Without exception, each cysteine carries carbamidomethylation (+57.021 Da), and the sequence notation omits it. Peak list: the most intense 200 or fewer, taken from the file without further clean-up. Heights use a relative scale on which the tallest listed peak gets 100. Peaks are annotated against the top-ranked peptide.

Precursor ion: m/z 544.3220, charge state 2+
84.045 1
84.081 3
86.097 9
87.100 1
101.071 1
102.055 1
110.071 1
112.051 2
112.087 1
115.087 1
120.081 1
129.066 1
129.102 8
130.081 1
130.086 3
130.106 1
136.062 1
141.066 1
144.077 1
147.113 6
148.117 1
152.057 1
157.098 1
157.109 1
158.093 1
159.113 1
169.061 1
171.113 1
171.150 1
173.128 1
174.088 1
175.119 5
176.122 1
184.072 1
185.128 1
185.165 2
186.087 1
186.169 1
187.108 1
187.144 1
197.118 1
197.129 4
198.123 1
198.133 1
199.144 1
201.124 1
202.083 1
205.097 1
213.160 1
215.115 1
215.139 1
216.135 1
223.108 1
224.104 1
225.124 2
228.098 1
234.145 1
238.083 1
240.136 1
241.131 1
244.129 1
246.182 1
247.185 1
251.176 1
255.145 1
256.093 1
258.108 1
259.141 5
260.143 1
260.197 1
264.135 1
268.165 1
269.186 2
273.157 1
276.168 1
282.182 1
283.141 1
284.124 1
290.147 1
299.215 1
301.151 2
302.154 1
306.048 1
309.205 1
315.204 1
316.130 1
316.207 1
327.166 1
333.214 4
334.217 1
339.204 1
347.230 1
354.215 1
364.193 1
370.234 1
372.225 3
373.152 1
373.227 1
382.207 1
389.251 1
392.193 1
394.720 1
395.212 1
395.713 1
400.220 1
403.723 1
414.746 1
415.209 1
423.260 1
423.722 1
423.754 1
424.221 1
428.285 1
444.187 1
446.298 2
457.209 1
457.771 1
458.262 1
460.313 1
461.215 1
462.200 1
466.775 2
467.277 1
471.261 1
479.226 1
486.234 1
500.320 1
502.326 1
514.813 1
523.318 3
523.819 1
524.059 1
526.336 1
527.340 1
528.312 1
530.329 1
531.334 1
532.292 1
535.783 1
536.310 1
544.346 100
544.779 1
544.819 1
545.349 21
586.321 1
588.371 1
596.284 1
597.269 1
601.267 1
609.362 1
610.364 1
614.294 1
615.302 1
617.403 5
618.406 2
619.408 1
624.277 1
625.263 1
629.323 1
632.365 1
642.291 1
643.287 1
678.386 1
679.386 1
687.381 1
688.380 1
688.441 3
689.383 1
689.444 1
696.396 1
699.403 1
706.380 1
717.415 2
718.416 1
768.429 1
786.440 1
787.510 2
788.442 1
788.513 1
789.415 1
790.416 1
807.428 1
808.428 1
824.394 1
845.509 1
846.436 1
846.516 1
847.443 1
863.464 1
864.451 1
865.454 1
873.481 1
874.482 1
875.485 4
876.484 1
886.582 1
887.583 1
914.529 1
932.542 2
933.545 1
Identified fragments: y1+ +K (147.113), y2+ +L (260.197), y3+ +S (347.230), y4+ +I (460.313), y5+ +Q (588.371), y6+ +E (717.415), y7+ +K (845.509), y7++ (423.260), y8+ +S (932.542), y8++ (466.775), y1-H2O+ (129.102), y1-NH3+ (130.086), y6-H2O+ (699.403), y7-NH3++ (414.746), y8-H2O+ (914.529), y8-H2O++ (457.771), y8-NH3++ (458.262), b2-H2O+ (225.124), a2+ (215.139), imm E-H2O (84.045), imm K-NH3 (84.081), imm L/I (86.097), imm Q (101.071), imm E (102.055), imm L/I isotope (87.100), y1-H2O+ isotope (130.106), y1+ isotope (148.117), y8++ isotope (467.277), y6+ isotope (718.416), y7+ isotope (846.516), y8+ isotope (933.545)
Peptide matches:
- [+42.0106]-LSKEQISLK (almost certain)
Modifications: acetylation on the N-terminus | Molecular formula: C48H86N12O16 | Explained intensity: 16% | Residues the ladder does not order: none

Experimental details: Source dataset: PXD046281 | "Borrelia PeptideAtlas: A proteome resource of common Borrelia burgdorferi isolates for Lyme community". Organism: Borreliella burgdorferi. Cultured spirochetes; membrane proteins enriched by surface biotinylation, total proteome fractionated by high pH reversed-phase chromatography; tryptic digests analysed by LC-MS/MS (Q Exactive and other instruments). Conditions of this sample: run type: fraction series; strain: B31-5A4; extract: total proteome, high pH reversed-phase fractionation; fraction: fraction 1.